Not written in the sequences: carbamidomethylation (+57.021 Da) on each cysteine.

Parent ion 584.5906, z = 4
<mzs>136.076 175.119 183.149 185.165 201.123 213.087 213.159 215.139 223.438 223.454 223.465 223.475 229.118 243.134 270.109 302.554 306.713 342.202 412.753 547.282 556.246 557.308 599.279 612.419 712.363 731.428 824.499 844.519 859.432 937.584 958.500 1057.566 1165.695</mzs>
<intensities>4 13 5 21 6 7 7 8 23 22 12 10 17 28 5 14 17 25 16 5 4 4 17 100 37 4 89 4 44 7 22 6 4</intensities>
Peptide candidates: {"KGGSPGDLFVVIEVIPDPVLKR": "90%"}
Chemical formula: C108H179N27O30
Calculated mass: 2334.3311 Da
Mass error: +0.9 ppm
Intensity explained: 81%
Bonds covered: 10 of 21
Protein: Chaperone protein dnaJ (KK1_029010, A0A151S382)
Location: 316-337
Organism: Cajanus cajan
Peak identities:
mz,ion
175.119,y1
185.165,VI-28 internal
201.123,DL-28 internal
213.087,PD internal
213.159,VI internal
215.139,IE-28 internal
229.118,DL internal
243.134,IE internal
270.109,PGD internal
306.713,y5^2
342.202,VIE internal
412.753,y7^2
599.279,b7
612.419,y5
712.363,b8
824.499,y7
859.432,b9
937.584,y8
958.500,b10
1057.566,b11
1165.695,y10

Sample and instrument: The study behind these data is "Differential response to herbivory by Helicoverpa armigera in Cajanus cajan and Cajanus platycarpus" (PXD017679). Species sampled: Cajanus cajan. Recorded for this sample: material: leaf. Proteins were cut into peptides with trypsin. MS/MS acquired on Q Exactive HF.